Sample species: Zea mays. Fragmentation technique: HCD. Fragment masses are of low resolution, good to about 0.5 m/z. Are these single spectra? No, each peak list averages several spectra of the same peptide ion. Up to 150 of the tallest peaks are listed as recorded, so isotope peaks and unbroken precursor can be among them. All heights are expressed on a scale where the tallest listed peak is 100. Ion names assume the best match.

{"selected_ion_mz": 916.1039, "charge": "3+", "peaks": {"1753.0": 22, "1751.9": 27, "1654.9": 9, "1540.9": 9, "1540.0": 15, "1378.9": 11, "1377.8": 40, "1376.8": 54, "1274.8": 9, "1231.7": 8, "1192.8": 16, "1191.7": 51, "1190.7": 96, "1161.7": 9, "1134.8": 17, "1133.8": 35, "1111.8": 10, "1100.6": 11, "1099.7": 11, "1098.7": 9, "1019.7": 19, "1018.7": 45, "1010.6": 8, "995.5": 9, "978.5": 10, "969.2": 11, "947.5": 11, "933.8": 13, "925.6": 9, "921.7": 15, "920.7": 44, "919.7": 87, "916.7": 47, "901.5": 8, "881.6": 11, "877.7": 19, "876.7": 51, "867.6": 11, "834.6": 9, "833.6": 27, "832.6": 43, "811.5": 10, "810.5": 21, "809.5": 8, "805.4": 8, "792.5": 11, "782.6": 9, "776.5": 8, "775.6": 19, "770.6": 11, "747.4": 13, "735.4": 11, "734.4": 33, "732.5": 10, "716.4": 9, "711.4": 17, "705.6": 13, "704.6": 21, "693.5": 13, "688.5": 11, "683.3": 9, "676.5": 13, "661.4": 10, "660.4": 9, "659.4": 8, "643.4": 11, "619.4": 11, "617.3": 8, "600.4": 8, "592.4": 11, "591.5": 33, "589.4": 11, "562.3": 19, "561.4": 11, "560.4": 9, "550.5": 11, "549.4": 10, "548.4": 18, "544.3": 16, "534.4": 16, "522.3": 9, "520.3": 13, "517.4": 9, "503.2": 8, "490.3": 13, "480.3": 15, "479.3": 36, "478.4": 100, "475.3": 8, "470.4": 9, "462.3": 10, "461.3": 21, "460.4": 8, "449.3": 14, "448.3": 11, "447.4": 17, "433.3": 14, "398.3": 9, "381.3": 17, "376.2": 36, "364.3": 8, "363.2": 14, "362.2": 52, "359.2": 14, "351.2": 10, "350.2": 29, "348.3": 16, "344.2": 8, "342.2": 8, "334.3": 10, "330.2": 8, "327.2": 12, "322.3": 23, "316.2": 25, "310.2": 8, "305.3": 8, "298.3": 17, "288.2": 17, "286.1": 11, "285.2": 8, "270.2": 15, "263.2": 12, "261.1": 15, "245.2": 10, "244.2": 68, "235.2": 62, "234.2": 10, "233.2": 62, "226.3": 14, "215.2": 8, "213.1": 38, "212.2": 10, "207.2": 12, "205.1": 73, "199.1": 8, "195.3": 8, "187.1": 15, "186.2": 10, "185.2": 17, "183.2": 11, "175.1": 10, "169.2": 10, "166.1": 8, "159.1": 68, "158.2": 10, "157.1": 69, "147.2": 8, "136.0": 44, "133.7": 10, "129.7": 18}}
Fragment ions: 136.0 imm Y, 147.2 y1, 159.1 imm W, 205.1 a2, 215.2 b2-H2O, 226.3 y2-H2O, 233.2 b2, 244.2 y2, 334.3 a3, 344.2 b3-H2O, 362.2 b3, 363.2 b3 13C, 381.3 y3, 460.4 y4-H2O or y9++, 478.4 y4, 479.3 y4 13C, 548.4 b4, 591.5 y5, 592.4 y5 13C, 683.3 a5, 704.6 y6, 711.4 b5, 770.6 y14++, 775.6 y7, 776.5 y7 13C, 792.5 b6-H2O, 810.5 b6, 811.5 b6 13C, 832.6 y8, 833.6 y8 13C, 876.7 y16++, 919.7 y9, 920.7 y9 13C, 933.8 y17++, 969.2 y18++, 995.5 b8, 1018.7 y10, 1019.7 y10 13C, 1133.8 y11, 1134.8 y11 13C, 1190.7 y12, 1191.7 y12 13C, 1376.8 y13, 1377.8 y13 13C, 1540.0 y14, 1540.9 y14 13C, 1654.9 y15, 1751.9 y16, 1753.0 y16 13C
Best match: TMEWYVANPDYWGDVSGALLPHPK (very strong, 99%)
Modifications: none
Molecular formula: C128H180N30O36S
Calculated mass: 2745.2897 Da
Bonds covered: 22 of 23